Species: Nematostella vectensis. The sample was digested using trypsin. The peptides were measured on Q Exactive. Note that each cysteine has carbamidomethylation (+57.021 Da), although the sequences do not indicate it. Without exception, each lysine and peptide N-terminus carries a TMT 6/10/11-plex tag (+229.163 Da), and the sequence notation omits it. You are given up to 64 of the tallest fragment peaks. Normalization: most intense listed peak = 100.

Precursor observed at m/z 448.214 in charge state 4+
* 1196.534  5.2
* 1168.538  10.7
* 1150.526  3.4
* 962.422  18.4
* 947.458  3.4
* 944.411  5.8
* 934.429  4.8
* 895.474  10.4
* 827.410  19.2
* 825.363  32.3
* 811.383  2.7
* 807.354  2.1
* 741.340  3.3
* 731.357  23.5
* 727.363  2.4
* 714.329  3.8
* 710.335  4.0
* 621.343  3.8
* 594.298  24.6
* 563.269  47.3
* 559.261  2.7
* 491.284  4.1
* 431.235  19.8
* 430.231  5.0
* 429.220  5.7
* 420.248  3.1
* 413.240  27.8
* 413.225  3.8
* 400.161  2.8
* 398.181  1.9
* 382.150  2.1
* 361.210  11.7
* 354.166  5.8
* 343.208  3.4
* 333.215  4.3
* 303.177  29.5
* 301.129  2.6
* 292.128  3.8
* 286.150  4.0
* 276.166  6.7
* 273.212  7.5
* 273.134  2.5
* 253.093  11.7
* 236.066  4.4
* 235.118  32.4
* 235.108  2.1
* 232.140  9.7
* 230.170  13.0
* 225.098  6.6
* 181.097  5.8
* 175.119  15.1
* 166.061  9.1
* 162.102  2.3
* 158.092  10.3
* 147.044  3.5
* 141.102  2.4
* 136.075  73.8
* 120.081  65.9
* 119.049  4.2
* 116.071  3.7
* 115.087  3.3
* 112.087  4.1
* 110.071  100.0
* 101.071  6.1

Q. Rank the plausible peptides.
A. MSDFDHPHYQAGR
Match confidence: secure
Not ruled out: n/a

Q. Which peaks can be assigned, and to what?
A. 175.119: y1 | 232.140: y2 | 303.177: y3 | 431.235: y4 | 594.298: y5 | 731.357: y6 | 361.210: b1 | 563.269: b3 | 710.335: b4 | 825.363: b5 | 962.422: b6 | 1196.534: b8 | 158.092: y1-NH3 | 286.150: y3-NH3 | 413.225: y4-H2O | 714.329: y6-NH3 | 811.383: y7-NH3 | 430.231: b2-H2O | 807.354: b5-H2O | 944.411: b6-H2O | 333.215: a1 | 420.248: a2 | 934.429: a6 | 1168.538: a8 | 225.098: DH-CO internal | 235.118: HP internal | 253.093: DH internal | 273.134: HY-CO internal | 292.128: YQ internal | 301.129: HY internal | 398.181: PHY internal | 400.161: FDH internal | 101.071: imm Q | 110.071: imm H | 112.087: imm R-NH3 | 120.081: imm F | 136.075: imm Y | 230.170: tag ion